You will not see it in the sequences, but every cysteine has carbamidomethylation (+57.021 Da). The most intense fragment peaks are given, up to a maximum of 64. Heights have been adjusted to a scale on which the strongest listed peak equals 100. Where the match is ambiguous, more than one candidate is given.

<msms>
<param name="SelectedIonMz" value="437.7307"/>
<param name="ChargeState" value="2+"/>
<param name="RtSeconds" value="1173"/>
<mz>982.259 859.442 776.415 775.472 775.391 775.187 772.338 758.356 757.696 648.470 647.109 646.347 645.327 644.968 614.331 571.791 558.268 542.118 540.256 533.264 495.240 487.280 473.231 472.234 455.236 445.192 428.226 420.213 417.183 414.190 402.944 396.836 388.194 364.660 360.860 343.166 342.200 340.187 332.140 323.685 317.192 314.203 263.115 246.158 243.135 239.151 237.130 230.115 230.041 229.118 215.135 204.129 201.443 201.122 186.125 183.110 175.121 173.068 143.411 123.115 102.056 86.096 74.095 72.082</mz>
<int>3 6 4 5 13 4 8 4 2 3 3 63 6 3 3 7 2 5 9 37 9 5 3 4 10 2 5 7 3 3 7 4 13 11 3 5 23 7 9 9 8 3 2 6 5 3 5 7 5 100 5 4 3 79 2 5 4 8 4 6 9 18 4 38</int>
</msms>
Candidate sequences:
* VELSEAAR [0.90]
Molecular formula: C36H63N11O14
Precursor error: -10.0 ppm
Matched intensity: 65%
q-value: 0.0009
Precursor neutral mass: 873.447 Da
Assigned peaks: {"175.12": "y1", "246.16": "y2", "317.19": "y3", "533.26": "y5", "646.35": "y6", "323.69": "y6++", "775.39": "y7", "388.19": "y7++", "229.12": "b2", "342.20": "b3", "558.27": "b5", "428.23": "y4-H2O", "758.36": "y7-NH3", "540.26": "b5-H2O", "201.12": "a2", "314.20": "a3", "72.08": "imm(V)", "86.10": "imm(L/I)"}

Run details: The sample is from Morus alba. Sample details: material: suspension culture cells; extract: total protein, phenol extraction, tryptic digest; time: 72 h. The proteins had been digested by trypsin. Tandem mass spectra were obtained on 6550 iFunnel Q-TOF LC/MS by means of CID fragmentation.